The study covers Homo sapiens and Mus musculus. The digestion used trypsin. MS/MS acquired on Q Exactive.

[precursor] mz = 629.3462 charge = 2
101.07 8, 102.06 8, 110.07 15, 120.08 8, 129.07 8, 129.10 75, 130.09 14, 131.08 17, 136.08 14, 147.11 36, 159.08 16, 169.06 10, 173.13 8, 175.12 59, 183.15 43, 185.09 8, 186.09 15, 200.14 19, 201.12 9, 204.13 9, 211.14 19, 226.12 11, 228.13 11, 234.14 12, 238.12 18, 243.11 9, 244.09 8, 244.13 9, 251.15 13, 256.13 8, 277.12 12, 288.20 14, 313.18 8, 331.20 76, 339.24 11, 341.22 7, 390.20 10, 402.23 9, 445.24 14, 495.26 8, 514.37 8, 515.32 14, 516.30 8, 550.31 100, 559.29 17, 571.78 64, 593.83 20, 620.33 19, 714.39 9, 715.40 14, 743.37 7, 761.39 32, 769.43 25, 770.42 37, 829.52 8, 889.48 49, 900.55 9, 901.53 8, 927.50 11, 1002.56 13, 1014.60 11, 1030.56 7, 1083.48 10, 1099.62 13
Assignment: ASPIKMDLAPSK 0.99
Modified residues: none; Formula: C55H96N14O17S; Calculated monoisotopic mass: 1256.6799 Da; Intensity explained: 55%; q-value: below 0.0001; Protein: Microtubule-associated protein 4 (MAP4, P27816); Organism: Homo sapiens; Residues the ladder does not order: M6-D7
Peak annotations:
m/z 129.10: y1-H2O
m/z 130.09: y1-NH3
m/z 131.08: a2
m/z 147.11: y1
m/z 159.08: b2
m/z 183.15: internal-PI-CO
m/z 185.09: internal-SP
m/z 211.14: internal-PI
m/z 228.13: a3
m/z 234.14: y2
m/z 238.12: b3-H2O
m/z 256.13: b3
m/z 313.18: y3-H2O
m/z 331.20: y3
m/z 339.24: internal-PIK
m/z 402.23: y4
m/z 445.24: y8++
m/z 515.32: y5
m/z 550.31: y10++
m/z 593.83: y11++
m/z 743.37: b7
m/z 761.39: y7
m/z 889.48: y8
m/z 927.50: b9
m/z 1002.56: y9
m/z 1099.62: y10